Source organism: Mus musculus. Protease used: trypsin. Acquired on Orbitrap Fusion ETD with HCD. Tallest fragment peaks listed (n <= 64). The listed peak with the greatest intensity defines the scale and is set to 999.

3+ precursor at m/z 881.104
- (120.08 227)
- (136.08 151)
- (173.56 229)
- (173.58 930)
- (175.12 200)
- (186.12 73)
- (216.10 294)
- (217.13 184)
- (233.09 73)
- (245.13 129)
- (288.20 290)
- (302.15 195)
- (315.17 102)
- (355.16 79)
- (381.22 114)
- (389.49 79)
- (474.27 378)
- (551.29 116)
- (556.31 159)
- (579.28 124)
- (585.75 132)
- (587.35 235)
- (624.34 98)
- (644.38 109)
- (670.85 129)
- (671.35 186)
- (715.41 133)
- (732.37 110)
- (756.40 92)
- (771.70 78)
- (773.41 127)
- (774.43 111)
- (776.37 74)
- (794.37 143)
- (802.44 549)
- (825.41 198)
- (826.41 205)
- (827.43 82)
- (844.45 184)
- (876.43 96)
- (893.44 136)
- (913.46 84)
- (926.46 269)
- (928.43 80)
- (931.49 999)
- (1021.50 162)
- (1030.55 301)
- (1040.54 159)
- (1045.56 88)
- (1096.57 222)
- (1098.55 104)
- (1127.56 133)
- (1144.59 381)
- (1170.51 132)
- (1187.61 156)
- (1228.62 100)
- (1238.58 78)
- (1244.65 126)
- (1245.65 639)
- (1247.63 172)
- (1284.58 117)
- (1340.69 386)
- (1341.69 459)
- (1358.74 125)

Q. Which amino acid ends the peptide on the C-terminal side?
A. Arginine, R.

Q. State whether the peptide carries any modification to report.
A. Yes. Modification entry: methylthio (MMTS) blocking on C10.

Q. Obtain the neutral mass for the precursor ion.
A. A neutral mass of 2640.290 Da follows from (m/z − 1.00728) × 3.

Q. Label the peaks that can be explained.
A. {"175.12": "y1", "288.20": "y2", "474.27": "y4", "587.35": "y5", "715.41": "y6", "802.44": "y7", "931.49": "y8", "1030.55": "y9", "1144.59": "y10", "1245.65": "y11", "1358.74": "y12", "579.28": "b5", "794.37": "b7", "893.44": "b8", "1021.50": "b9", "1127.56": "y10-NH3", "1228.62": "y11-NH3", "1341.69": "y12-NH3", "671.35": "y12-NH3²⁺", "233.09": "b2-H2O", "551.29": "a5", "216.10": "SQ internal", "315.17": "SQV internal", "136.08": "Y immonium"}

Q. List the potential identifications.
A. YSSQLSQVQC(mmts)LITNVESQLGEIR (confidence 99%)
Probable second peptide in the scan: QFLLAAEAIDDIPFGITSNSGVFSK/3 at m/z 880.79, with y3 381.22, y6 624.34, b7 773.41, y8 825.41, y9 926.46, y11 1096.57, y13 1340.69